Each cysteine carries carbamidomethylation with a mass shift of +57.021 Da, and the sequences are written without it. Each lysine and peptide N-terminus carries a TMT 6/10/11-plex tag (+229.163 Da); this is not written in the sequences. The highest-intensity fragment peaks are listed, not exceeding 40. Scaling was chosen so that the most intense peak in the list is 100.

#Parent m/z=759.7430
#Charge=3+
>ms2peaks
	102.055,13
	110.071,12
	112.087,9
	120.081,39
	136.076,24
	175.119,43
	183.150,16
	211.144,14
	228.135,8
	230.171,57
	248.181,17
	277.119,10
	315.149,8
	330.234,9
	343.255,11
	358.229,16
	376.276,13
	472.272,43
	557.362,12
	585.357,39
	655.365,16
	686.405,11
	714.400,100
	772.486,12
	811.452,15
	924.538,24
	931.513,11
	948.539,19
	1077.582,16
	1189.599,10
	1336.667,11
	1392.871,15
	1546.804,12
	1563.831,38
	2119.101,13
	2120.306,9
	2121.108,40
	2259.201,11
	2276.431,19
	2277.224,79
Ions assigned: 175.119 -> y1, 948.539 -> y7, 1077.582 -> y8, 1563.831 -> y12, 358.229 -> b1, 472.272 -> b2, 585.357 -> b3, 714.400 -> b4, 811.452 -> b5, 924.538 -> b6, 655.365 -> y5-NH3, 931.513 -> y7-NH3, 1189.599 -> y9-NH3, 1336.667 -> y10-NH3, 1546.804 -> y12-NH3, 330.234 -> a1, 557.362 -> a3, 686.405 -> a4, 2277.224 -> prec, 183.150 -> internal PL-CO, 211.144 -> internal PL, 228.135 -> internal NL, 277.119 -> internal FE, 102.055 -> imm(E), 112.087 -> imm(R-NH3), 120.081 -> imm(F), 136.076 -> imm(Y), 230.171 -> intact tag
Likeliest peptide: QNLEPLFEQ[+0.9840]YINNLRR
Confidence: secure
Modified residues: deamidation on Q9; Calculated mass: 2276.2116 Da; Intensity explained: 80%; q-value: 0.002; Measured neutral mass: 2276.207 Da; Order not shown by the fragments: F7-E8, Y10-R15

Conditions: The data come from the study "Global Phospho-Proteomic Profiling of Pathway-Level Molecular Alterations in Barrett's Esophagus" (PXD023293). In terms of species, the sample is from Homo sapiens. Cleaved with trypsin. Spectrometer: Q Exactive HF-X. Processing: isotope clusters collapsed and converted to charge 1; other peaks left as measured.